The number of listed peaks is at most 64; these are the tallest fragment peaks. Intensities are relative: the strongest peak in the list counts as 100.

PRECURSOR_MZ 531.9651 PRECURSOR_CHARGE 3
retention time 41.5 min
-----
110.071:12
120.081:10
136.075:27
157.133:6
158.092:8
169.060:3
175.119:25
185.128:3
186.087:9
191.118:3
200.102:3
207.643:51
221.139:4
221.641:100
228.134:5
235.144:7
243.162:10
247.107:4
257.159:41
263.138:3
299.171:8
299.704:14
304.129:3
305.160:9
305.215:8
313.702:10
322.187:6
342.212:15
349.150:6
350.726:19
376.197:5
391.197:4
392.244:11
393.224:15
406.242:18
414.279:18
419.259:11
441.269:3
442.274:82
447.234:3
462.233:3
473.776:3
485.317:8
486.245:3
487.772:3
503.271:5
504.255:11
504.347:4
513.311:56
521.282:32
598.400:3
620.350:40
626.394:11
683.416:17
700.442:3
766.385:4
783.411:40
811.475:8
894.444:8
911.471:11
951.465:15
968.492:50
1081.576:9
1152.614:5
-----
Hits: {"[TMTpro]-HALGQYVQAFR": 0.99}
PTMs: a TMTpro tag on the N-terminus | Molecular formula: C67[13C]7H113N19[15N]2O18 | Share of listed intensity explained: 84% | Cleavages seen: 10 of 10 | Observed mass: 1592.873 Da
Fragment annotation:
- 110.07: immonium H
- 120.08: immonium F
- 136.08: immonium Y
- 157.13: int. AL-CO
- 158.09: y1-NH3
- 175.12: y1
- 185.13: int. AL
- 186.09: int. GQ
- 200.10: int. QA
- 221.64: b1^2
- 228.13: int. VQ
- 235.14: int. YV-CO
- 257.16: b2^2
- 263.14: int. YV
- 299.17: int. LGQ
- 305.16: y2-NH3
- 305.22: tag ion
- 313.70: b3^2
- 322.19: y2
- 342.21: b4^2
- 349.15: int. GQY
- 376.20: y3-NH3
- 391.20: int. QYV
- 393.22: y3
- 406.24: b5^2
- 414.28: a1
- 442.27: b1
- 462.23: int. LGQY
- 485.32: a2
- 487.77: b6^2
- 503.27: y4-H2O
- 504.26: y4-NH3
- 513.31: b2
- 521.28: y4
- 598.40: a3
- 620.35: y5
- 626.39: b3
- 683.42: b4
- 766.39: y6-NH3
- 783.41: y6
- 811.48: b5
- 894.44: y7-NH3
- 911.47: y7
- 951.47: y8-NH3
- 968.49: y8
- 1081.58: y9
- 1152.61: y10

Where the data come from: The sample comes from Homo sapiens. Sample conditions: material: cells. The digest was prepared with trypsin. Fragmentation method: HCD.